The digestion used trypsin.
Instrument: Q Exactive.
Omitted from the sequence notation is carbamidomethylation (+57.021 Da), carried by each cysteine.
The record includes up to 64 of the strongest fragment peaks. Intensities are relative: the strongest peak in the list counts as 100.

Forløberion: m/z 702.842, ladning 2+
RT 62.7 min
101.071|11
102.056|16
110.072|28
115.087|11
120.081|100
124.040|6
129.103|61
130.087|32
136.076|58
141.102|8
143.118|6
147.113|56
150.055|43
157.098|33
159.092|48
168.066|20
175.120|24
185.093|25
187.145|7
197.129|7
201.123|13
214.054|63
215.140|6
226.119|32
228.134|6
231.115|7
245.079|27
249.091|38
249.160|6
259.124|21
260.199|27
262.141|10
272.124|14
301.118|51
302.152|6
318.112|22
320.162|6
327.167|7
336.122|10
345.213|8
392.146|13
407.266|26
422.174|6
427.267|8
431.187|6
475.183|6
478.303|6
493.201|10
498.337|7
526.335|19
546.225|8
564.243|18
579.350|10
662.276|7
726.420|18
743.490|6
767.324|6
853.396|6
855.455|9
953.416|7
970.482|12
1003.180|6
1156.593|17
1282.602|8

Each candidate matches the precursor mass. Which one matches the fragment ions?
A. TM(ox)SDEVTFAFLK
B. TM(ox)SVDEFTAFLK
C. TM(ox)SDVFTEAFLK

Choice B, TM(ox)SVDEFTAFLK. A count of matched b and y ions gives 8 for A, 11 for B and 8 for C.

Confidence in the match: 99%
Marked peaks:
| m/z | ion |
|---|---|
| 102.056 | E immonium |
| 120.081 | F immonium |
| 129.103 | y1-H2O |
| 130.087 | y1-NH3 |
| 147.113 | y1 |
| 185.093 | b2-CH4SO |
| 249.091 | b2 |
| 260.199 | y2 |
| 272.124 | b3-CH4SO |
| 302.152 | internal FTA-H2O |
| 318.112 | b3-H2O |
| 320.162 | internal FTA |
| 336.122 | b3 |
| 392.146 | internal DEF |
| 407.266 | y3 |
| 478.303 | y4 |
| 579.350 | y5 |
| 726.420 | y6 |
| 855.455 | y7 |
| 970.482 | y8 |
| 1156.593 | y10 |
Probable second peptide in the scan: KAGVAVPQTWEDFLAACDK, 3+, precursor 702.69. Ions: y2 262.141, y3 422.174, b5 427.267, b6 526.335, y5 564.243